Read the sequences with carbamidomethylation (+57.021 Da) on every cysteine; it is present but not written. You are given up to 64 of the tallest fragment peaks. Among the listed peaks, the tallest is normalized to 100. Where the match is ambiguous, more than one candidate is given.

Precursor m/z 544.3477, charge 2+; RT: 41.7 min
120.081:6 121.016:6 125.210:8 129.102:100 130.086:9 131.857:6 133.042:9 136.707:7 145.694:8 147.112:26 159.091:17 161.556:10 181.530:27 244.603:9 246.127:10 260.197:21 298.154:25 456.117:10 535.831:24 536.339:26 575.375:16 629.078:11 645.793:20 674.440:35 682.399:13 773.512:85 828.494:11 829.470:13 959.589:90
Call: KWVVTTIIK - near certain
Mods: none
Molecular formula: C53H90N12O12
Precursor mass error: +0.7 ppm
Precursor neutral mass: 1086.681 Da
Order not fixed by the main ion series: T5-I7
Annotation:
* 147.112 = y1 +K
* 260.197 = y2 +I
* 575.375 = y5 +TTI
* 674.440 = y6 +V
* 773.512 = y7 +V
* 959.589 = y8 +W
* 828.494 = b7
* 129.102 = y1-H2O
* 130.086 = y1-NH3
* 298.154 = b2-NH3
* 535.831 = p-NH3^2
* 159.091 = immonium W

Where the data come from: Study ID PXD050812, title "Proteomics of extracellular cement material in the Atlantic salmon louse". Source species: Lepeophtheirus salmonis. The study characterises major vault protein paralogues in the salmon louse and their expression across tissues. A single gel band at about 100 kDa from cement of adult female lice was analysed by proteomics to identify the protein. The sample: material: cement (egg string material); time: adult female; extract: SDS-PAGE gel band at 100 kDa. The digesting enzyme was trypsin. Instrument: Orbitrap Eclipse, HCD.